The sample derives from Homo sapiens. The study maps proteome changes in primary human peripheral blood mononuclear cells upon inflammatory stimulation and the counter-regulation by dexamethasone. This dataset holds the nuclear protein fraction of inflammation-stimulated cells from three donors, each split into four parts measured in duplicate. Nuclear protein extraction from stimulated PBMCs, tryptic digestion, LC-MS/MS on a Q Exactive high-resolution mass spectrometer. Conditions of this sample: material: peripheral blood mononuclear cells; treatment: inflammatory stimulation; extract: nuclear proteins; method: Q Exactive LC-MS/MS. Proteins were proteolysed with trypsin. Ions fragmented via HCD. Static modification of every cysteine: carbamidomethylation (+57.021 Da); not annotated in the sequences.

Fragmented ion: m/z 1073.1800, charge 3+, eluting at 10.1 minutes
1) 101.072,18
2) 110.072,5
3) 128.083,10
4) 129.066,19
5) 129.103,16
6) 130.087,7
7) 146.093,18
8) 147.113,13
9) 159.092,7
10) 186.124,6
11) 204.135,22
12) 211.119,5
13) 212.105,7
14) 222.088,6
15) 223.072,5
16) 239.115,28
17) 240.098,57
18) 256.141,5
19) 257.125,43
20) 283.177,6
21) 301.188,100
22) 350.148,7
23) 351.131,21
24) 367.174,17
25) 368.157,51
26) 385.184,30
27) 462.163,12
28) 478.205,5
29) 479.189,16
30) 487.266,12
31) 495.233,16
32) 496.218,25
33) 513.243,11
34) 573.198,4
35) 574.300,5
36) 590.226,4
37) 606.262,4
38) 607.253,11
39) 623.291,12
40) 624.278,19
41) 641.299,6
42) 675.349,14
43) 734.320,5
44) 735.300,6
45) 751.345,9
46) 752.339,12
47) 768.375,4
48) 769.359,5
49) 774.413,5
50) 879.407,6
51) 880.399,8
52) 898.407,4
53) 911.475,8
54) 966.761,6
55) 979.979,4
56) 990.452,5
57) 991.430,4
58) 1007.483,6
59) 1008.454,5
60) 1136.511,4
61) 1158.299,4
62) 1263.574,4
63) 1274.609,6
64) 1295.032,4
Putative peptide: QQQQQQQQQQQQQQQQQQHVTSWPGK with an M+1 precursor (65%) / none of these (35%)
Observed mass: 3216.518 Da (M+1 peak)
Fragment assignments:
y1: 147.113
y2: 204.135
y3: 301.188
y4: 487.266
y5: 574.300
y6: 675.349
y7: 774.413
y8: 911.475
b2: 257.125
b3: 385.184
b4: 513.243
b5: 641.299
b6: 769.359
y1-H2O: 129.103
y1-NH3: 130.087
y2-H2O: 186.124
y3-H2O: 283.177
b2-H2O: 239.115
b2-NH3: 240.098
b3-H2O: 367.174
b3-NH3: 368.157
b4-H2O: 495.233
b4-NH3: 496.218
b5-H2O: 623.291
b5-NH3: 624.278
b6-H2O: 751.345
b6-NH3: 752.339
b7-H2O: 879.407
b7-NH3: 880.399
b8-NH3: 1008.454
b9-NH3: 1136.511
b10-H2O: 1263.574
a1: 101.072
Imm-H: 110.072
Imm-W: 159.092